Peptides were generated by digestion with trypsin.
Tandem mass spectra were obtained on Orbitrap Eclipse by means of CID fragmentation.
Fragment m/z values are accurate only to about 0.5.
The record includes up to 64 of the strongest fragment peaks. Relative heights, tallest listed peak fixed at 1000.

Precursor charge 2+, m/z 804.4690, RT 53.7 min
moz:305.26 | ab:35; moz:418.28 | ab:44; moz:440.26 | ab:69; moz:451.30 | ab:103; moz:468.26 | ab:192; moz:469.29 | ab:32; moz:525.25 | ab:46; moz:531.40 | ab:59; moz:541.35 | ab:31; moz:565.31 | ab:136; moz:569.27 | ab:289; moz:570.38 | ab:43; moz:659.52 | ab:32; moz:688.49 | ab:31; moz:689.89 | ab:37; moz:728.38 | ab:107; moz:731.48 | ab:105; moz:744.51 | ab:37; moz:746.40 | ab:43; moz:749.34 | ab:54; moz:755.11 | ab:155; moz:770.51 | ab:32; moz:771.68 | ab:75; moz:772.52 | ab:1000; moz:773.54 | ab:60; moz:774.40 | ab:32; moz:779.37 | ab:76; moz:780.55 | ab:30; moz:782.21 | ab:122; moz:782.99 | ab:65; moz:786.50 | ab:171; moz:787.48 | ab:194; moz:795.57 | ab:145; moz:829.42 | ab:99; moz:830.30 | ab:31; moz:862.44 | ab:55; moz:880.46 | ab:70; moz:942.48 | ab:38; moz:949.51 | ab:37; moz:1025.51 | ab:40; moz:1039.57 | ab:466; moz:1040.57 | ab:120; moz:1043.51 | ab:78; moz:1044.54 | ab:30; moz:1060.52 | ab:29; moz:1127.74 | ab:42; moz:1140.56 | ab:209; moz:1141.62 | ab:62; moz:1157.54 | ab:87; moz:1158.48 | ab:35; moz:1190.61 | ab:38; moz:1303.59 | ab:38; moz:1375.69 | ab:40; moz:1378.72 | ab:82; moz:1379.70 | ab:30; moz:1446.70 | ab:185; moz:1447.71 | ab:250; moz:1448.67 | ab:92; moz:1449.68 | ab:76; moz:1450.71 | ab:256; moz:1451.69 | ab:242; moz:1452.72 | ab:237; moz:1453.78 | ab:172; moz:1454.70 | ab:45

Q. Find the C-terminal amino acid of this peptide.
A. K, lysine.

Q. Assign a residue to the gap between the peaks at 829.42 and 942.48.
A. A residue mass of 113.08, that of leucine or isoleucine (L/I), matches the observed gap of 113.06.

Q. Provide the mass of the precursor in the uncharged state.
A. A neutral mass of 1606.923 Da follows from (m/z − 1.00728) × 2.

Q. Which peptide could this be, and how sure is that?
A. (tmtpro)-YTPLTYNK(tmtpro)
Match confidence: 0.99

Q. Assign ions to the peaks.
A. 440.26 a1; 451.30 y1; 468.26 b1; 469.29 b1 M+1; 541.35 a2; 565.31 y2; 569.27 b2; 570.38 b2 M+1; 728.38 y3; 779.37 b4; 780.55 b4 M+1; 795.57 p-H2O^2; 829.42 y4; 830.30 y4 M+1; 862.44 b5-H2O; 880.46 b5; 942.48 y5; 1025.51 b6-H2O; 1039.57 y6; 1040.57 y6 M+1; 1043.51 b6; 1044.54 b6 M+1; 1140.56 y7 or b7-NH3; 1157.54 b7; 1158.48 b7 M+1

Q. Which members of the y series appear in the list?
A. y1, y2, y3, y4, y5 and y6.

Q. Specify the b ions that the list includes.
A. b1, b2, b4, b5, b6 and b7.